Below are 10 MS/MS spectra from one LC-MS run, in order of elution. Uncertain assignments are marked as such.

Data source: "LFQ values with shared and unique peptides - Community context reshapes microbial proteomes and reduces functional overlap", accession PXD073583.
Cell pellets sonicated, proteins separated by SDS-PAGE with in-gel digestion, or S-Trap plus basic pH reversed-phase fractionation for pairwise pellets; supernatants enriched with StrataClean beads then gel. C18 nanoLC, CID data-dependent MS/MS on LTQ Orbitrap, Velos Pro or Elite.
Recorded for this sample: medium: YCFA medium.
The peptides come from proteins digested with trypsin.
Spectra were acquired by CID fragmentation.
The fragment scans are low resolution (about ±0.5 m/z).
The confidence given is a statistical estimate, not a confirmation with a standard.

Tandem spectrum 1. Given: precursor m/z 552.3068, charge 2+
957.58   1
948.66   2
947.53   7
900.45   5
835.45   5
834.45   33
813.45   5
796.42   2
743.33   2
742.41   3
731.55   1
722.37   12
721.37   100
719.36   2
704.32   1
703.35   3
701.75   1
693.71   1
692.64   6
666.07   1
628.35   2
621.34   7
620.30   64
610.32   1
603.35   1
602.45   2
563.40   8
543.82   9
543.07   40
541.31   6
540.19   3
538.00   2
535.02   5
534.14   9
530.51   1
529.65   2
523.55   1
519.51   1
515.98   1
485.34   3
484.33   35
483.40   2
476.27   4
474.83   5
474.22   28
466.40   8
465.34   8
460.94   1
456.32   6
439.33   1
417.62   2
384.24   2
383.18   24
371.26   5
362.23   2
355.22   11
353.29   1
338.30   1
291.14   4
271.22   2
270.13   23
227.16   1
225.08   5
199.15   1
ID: GVLITGSNASGK 0.99
Intensity explained: 82%; Bonds covered: 9 of 11; Protein's organism: Butyrivibrio fibrisolvens; Order not shown by the fragments: G1-V2, G11-K12
Explained peaks: y8 721.37; y7 620.30; p-H2O^2 543.07; b5 484.33; y9 834.45; y10^2 474.22; b4 383.18; b3 270.13; y8 13C 722.37; a4 355.22; y6 563.40; y10 947.53; y7 13C 621.34; a5 456.32; b6 541.31; b10 900.45; y9 13C 835.45; b9 813.45; y5 476.27; y3 291.14; b8 742.41; b5 13C 485.34; y8-H2O 703.35; y9^2 417.62; y4 362.23; y10 13C 948.66; b8 13C 743.33; b4 13C 384.24

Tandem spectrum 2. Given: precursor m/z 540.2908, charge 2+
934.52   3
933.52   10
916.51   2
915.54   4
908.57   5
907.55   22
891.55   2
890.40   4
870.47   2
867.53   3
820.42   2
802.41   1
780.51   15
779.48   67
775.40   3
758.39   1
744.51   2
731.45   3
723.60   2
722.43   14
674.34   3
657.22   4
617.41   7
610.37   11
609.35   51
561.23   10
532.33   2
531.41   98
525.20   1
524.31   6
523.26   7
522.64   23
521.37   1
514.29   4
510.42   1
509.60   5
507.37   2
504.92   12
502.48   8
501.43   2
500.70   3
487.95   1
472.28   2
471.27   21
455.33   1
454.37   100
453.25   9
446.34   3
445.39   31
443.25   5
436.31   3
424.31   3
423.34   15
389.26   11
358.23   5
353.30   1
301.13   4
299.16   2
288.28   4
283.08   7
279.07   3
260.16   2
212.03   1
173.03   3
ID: ATQGIADYIK 0.99
Intensity explained: 77%; Bonds covered: 8 of 9; Protein's organism: Butyrivibrio fibrisolvens; Order not shown by the fragments: A6-D7
Explained peaks: y8^2 454.37; p-H2O^2 531.41; y7 779.48; y5 609.35; y8-H2O^2 445.39; y8 907.55; b5 471.27; y7 13C 780.51; y3 423.34; y6 722.43; y9^2 504.92; y5 13C 610.37; b9 933.52; b5-H2O 453.25; y8 13C 908.57; b4 358.23; b7 657.22; b9-H2O 915.54; b3 301.13; b9 13C 934.52; b2 173.03; y3 13C 424.31; y2 260.16; y6 13C 723.60; b5 13C 472.28; b8 820.42

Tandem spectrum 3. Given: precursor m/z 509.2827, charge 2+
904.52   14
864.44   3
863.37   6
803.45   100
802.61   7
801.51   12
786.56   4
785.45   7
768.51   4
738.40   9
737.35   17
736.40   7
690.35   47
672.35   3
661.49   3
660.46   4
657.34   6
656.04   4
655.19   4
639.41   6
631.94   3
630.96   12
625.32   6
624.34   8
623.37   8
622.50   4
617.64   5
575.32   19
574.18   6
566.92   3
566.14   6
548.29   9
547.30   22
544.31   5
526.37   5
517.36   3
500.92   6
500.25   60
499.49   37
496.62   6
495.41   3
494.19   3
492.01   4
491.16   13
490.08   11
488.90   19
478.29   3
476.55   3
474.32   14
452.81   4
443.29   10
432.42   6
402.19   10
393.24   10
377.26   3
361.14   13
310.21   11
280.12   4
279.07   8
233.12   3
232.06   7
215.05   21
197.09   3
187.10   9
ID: ITIDTIEGR 0.99
Intensity explained: 56%; Bonds covered: 7 of 8; Protein's organism: Butyrivibrio fibrisolvens; Order not shown by the fragments: G8-R9
Explained peaks: y7 803.45; p-H2O^2 500.25; y6 690.35; b2 215.05; y5 575.32; y4 474.32; y8 904.52; y3 361.14; b3-H2O 310.21; y7-H2O^2 393.24; b4 443.29; y7^2 402.19; a2 187.10; y7-H2O 785.45; y2 232.06; b6 657.34; b6-H2O 639.41; b5 544.31; b5-H2O 526.37; y8^2 452.81; b7-H2O 768.51; y6-H2O 672.35; b2-H2O 197.09

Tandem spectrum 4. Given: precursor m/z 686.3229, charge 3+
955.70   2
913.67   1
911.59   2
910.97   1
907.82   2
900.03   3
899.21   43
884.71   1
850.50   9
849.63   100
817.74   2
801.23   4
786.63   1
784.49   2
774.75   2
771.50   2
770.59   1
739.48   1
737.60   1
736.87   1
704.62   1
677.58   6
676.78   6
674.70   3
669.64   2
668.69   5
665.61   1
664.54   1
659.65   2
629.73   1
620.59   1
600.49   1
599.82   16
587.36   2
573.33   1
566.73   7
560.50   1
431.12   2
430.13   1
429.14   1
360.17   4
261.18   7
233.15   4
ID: FIVPIQHEGPAEM[+15.9949]MNDGR 0.45 or FIVPIQHEGPAEMM[+15.9949]NDGR 0.45
Protein's organism: Butyrivibrio fibrisolvens
Explained peaks, taking the likeliest candidate: y15^2 849.63; y16^2 899.21; y16^3 599.82; y15^3 566.73; b2 261.18; y14^2 801.23; a2 233.15; b3 360.17

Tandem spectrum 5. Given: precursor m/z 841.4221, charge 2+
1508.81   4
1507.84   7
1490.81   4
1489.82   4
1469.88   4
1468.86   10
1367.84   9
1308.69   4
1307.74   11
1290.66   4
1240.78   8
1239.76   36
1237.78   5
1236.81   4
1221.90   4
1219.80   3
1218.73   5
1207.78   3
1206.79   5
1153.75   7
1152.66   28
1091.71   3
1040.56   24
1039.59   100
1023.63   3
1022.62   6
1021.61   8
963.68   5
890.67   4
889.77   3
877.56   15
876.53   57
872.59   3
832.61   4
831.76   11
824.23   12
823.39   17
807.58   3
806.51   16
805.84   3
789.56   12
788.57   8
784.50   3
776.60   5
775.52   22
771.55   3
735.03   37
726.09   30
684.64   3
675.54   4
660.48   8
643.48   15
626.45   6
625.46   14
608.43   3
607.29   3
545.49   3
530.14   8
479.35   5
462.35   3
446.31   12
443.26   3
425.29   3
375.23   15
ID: NVTQSLYTDDVASLR 0.99
Intensity explained: 82%; Bonds covered: 13 of 14; Protein's organism: Butyrivibrio fibrisolvens; Order not shown by the fragments: S13-L14
Explained peaks: y9 1039.59; y8 876.53; y13^2 735.03; y11 1239.76; y13-H2O^2 726.09; y10 1152.66; y9 13C 1040.56; y7 775.52; b7 806.51; y3 375.23; b6 643.48; y8 13C 877.56; b6-H2O 625.46; b7-NH3 789.56; y4 446.31; b12 1307.74; y13 1468.86; y12 1367.84; y6 660.48; y11 13C 1240.78; b7-H2O 788.57; y9-H2O 1021.61; y10 13C 1153.75; b14 1507.84; y7 13C 776.60; b11-H2O 1218.73; b8-NH3 890.67; b14 13C 1508.81; b14-H2O 1489.82; y13 13C 1469.88; b12-NH3 1290.66; b11 1236.81; b12 13C 1308.69; y14^2 784.50; y12^2 684.64; b11-H2O 13C 1219.80; b4-H2O 425.29; y5 545.49; b4 443.26; b7 13C 807.58

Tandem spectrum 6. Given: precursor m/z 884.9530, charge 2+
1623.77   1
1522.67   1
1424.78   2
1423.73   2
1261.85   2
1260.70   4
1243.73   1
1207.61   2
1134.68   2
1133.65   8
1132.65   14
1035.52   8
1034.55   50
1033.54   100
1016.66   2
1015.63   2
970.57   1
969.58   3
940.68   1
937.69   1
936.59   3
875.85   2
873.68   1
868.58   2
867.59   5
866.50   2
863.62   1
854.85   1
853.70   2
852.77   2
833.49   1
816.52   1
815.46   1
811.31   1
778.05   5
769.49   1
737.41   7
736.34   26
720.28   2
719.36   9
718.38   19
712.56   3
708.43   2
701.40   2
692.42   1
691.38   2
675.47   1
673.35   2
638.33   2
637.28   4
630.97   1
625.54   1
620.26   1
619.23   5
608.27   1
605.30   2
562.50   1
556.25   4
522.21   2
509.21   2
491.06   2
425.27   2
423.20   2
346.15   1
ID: TLMYQVPGGM[+15.9949]LSNLTK 0.99
Intensity explained: 75%; Bonds covered: 7 of 15; Protein's organism: Butyrivibrio fibrisolvens; Order not shown by the fragments: T1-L2, G8-L11, S12-K16
Explained peaks: y10 1033.54; y10 13C 1034.55; b6 736.34; b6-H2O 718.38; y11 1132.65; y11 13C 1133.65; b6 13C 737.41; y14^2 778.05; b5-H2O 619.23; y12 1260.70; b5 637.28; y9 936.59; y13^2 712.56; b11 1207.61; y12 13C 1261.85; b4 509.21; y10-NH3 1016.66; y10-H2O 1015.63; b5 13C 638.33; y9 13C 937.69

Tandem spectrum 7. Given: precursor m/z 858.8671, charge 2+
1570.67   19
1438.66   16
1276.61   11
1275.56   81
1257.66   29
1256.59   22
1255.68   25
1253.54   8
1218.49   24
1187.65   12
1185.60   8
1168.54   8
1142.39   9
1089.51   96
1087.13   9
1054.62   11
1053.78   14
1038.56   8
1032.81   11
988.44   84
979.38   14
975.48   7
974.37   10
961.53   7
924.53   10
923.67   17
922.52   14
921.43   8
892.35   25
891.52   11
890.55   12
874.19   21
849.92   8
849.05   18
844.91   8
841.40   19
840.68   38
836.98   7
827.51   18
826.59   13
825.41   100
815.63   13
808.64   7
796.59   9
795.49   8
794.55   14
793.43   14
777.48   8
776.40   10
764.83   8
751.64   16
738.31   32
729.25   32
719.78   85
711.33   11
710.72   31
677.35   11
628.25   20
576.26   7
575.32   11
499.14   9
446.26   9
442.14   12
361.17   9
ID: DYYGETYSYEDALK 0.99
Intensity explained: 57%; Bonds covered: 10 of 13; Protein's organism: Butyrivibrio fibrisolvens; Order not shown by the fragments: D1-Y2, D11-L13
Explained peaks: y7 825.41; y9 1089.51; y12^2 719.78; y8 988.44; y11 1275.56; b6 729.25; y6 738.31; b7 892.35; y10 1218.49; b5 628.25; b13 1570.67; y12 1438.66; b8 979.38; y7 13C 826.59; b3 442.14; b6-H2O 711.33; y11 13C 1276.61; y5 575.32; b9 1142.39; b4 499.14; y4 446.26; b10-H2O 1253.54; b8-H2O 961.53

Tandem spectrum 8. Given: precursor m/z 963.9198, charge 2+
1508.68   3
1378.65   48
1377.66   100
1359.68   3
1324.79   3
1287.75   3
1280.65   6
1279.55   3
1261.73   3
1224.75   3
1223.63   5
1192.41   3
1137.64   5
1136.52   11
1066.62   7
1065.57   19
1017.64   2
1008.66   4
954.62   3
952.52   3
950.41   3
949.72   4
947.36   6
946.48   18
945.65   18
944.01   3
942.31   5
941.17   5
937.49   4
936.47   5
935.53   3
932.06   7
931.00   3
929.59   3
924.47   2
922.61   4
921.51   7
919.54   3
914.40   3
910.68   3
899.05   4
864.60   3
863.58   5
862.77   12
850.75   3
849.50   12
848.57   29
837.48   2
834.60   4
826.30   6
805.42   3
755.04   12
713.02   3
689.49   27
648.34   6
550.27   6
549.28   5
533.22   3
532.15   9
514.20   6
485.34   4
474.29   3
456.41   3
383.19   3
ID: ETSTMPGSAGSSWYYFR 0.99
Intensity explained: 59%; Bonds covered: 12 of 16; Protein's organism: Butyrivibrio fibrisolvens; Order not shown by the fragments: E1-S3, Y15-R17
Explained peaks: y12 1377.66; y12 13C 1378.65; y12^2 689.49; y8 1065.57; y13^2 755.04; y9 1136.52; b5-H2O 532.15; y6 921.51; y8 13C 1066.62; y11 1280.65; b5 550.27; y4 648.34; y10 1223.63; y9 13C 1137.64; y5 834.60; y3 485.34; y6 13C 922.61; y7 1008.66; y12-H2O 1359.68; b13 1279.55; y13 1508.68; b5-H2O 13C 533.22; y10 13C 1224.75; b10 919.54; y14^2 805.42

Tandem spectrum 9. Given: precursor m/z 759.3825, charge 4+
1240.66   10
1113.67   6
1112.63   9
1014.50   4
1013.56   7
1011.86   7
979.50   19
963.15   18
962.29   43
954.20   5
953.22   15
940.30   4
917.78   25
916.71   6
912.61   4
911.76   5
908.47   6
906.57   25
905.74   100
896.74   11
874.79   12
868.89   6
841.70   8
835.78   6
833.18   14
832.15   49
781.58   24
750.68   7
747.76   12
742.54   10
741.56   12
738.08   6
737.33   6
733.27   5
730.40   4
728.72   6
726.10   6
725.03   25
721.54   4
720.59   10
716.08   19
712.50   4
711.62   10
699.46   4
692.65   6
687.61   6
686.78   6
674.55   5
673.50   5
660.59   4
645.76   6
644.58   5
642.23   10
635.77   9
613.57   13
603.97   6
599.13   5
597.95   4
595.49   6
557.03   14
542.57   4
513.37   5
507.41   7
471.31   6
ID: VGQEVEKDQVLFTLEDAESEELEAAKK 0.99
Intensity explained: 56%; Bonds covered: 10 of 26; Protein's organism: Butyrivibrio fibrisolvens; Order not shown by the fragments: G2-E4, K7-Q9, E15-K27
Explained peaks: y16^2 905.74; y15^2 832.15; y17^2 962.29; y24^3 or y8 917.78; y13^2 725.03; y14^2 781.58; y13-H2O^2 716.08; y26^3 979.50; y17-H2O^2 953.22; b10^2 557.03; b11^2 613.57; y23^3 874.79; b6 642.23; b10 1112.63; y22^3 841.70; b9 1013.56; b10 13C 1113.67; b5 513.37; b9 13C 1014.50

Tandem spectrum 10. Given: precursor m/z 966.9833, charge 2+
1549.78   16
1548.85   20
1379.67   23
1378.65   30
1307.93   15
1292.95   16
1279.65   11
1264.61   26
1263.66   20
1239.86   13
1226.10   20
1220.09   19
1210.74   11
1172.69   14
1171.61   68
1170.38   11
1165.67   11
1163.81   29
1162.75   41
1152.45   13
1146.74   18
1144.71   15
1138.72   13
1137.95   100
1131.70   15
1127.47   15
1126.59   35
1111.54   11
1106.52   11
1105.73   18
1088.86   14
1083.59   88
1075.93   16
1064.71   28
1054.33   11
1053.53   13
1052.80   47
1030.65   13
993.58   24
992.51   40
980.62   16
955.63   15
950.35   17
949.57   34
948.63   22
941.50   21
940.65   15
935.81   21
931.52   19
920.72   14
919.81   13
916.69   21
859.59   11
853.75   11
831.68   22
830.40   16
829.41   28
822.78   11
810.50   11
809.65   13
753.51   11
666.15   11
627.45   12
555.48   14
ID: TGLLGLDTGIYYFDAEGK 0.99
Intensity explained: 29%; Bonds covered: 9 of 17; Protein's organism: Butyrivibrio fibrisolvens; Order not shown by the fragments: G2-L3, G5-L6, Y12-K18
Explained peaks: y10 1162.75; y8 992.51; y12 1378.65; y10 13C 1163.81; y7 829.41; y8 13C 993.58; y12 13C 1379.67; y15^2 831.68; y17^2 916.69; b10 941.50; y14 1548.85; y11 1263.66; y9 1105.73; y7 13C 830.40; y14 13C 1549.78; b6 555.48; b8-H2O 753.51